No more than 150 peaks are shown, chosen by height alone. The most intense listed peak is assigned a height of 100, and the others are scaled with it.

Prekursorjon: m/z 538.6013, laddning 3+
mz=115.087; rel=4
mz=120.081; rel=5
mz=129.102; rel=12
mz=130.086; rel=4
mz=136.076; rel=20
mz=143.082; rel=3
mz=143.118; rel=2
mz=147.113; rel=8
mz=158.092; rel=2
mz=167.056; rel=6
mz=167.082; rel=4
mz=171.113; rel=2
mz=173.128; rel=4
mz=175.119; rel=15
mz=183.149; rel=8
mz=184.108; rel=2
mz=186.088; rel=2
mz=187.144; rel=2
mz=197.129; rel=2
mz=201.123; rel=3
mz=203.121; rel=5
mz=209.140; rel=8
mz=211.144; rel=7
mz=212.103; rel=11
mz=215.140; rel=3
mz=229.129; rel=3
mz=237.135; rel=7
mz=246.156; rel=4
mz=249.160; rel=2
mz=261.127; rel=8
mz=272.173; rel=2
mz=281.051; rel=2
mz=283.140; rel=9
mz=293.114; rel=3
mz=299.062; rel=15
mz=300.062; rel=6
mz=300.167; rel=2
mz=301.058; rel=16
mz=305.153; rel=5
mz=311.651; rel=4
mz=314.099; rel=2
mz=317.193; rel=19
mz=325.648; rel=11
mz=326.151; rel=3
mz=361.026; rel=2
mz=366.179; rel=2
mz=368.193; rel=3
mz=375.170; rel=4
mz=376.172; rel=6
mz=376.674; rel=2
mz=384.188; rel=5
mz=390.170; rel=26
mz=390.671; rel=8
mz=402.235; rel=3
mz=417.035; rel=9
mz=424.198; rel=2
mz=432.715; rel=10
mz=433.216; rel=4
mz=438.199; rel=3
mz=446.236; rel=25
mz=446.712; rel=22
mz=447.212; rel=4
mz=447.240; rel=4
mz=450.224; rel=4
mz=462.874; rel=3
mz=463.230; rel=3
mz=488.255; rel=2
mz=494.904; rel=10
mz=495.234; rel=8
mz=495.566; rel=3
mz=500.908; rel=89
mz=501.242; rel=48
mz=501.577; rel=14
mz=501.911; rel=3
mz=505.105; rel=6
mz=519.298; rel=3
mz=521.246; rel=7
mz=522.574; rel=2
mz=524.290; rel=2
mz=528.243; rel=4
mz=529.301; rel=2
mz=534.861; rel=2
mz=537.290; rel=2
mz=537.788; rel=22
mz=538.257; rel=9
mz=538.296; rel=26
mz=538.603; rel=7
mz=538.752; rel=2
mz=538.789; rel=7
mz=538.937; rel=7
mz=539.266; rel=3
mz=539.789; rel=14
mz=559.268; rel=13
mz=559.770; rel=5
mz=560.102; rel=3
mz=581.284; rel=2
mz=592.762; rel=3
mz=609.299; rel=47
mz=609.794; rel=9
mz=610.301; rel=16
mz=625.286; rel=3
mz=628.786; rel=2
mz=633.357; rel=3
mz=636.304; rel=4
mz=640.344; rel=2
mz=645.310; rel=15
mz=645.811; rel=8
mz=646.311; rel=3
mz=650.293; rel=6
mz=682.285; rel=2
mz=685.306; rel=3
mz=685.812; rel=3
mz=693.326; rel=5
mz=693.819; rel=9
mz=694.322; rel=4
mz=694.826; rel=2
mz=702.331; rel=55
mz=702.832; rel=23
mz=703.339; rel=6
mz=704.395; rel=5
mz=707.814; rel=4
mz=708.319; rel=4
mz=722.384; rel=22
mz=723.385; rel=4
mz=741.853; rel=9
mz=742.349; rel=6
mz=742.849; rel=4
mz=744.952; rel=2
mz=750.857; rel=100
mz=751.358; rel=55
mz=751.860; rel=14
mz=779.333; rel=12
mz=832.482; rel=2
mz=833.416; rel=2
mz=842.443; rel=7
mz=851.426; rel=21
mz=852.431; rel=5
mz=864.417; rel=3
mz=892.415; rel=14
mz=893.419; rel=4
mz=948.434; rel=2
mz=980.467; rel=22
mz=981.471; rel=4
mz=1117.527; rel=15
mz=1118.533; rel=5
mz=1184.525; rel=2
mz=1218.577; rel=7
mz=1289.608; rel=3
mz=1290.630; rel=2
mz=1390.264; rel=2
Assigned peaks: 750.857 y13++, 500.908 y13+++, 702.331 y12++, 751.358 y13++ 13C, 501.242 y13+++ 13C, 609.299 y5, 446.236 y4, 702.832 y12++ 13C, 722.384 y6, 446.712 b8++, 980.467 y8, 851.426 y7, 136.076 imm Y, 317.193 y3, 610.301 y5 13C, 1117.527 y9, 645.310 y11++, 175.119 y1, 751.860 y13++ 13C2, 892.415 b8, 501.577 y13+++ 13C2, 559.268 y9++, 212.103 internal PN, 741.853 y13-H2O++, 609.794 y10++, 693.819 y12-NH3++, 283.140 internal PNA, 183.149 a2, 645.811 y11++ 13C, 538.603 precursor+++, 538.937 precursor+++ 13C, 521.246 internal PNATH, 211.144 b2, 1218.577 y10, 742.349 y13-H2O++ 13C, 703.339 y12++ 13C2, 650.293 internal PNATHE, 559.770 y9++ 13C, 1118.533 y9 13C, 305.153 y5++, 693.326 y12-H2O++, 852.431 y7 13C, 384.188 internal PNAT, 246.156 y2, 447.240 y4 13C, 694.322 y12-NH3++ 13C, 981.471 y8 13C, 447.212 b8++ 13C, 742.849 y13-H2O++ 13C2, 893.419 b8 13C, 636.304 y11-H2O++, 115.087 internal AA-CO, 723.385 y6 13C, 1289.608 y11, 646.311 y11++ 13C2, 501.911 y13+++ 13C3, 438.199 b8-NH3++, 864.417 a8, 229.129 y2-NH3, 143.082 internal AA, 293.114 internal YE, 184.108 internal PN-CO, 158.092 y1-NH3, 186.088 internal NA, 833.416 y7-H2O, 300.167 y3-NH3, 694.826 y12-NH3++ 13C2
Proposed sequence: IPNATHEEIYEAAR
Estimated confidence: almost certain, 99%
Could also be: -
Chemical formula: C70H108N20O24 | Precursor mass error: -1.5 ppm | Share of listed intensity explained: 67% | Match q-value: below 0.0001 | Measured neutral mass: 1612.782 Da | Order not fixed by the main ion series: none

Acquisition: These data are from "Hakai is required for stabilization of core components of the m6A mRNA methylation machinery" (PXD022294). Species: Drosophila melanogaster. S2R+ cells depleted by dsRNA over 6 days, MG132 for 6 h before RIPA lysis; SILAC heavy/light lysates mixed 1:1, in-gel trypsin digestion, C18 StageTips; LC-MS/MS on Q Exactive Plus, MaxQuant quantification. Recorded for this sample: strain: S2R+; material: cells; genotype: control knockdown (lacZ dsRNA). Enzyme used for proteolysis: trypsin. Fragment spectra were generated by HCD and measured on Q Exactive Plus.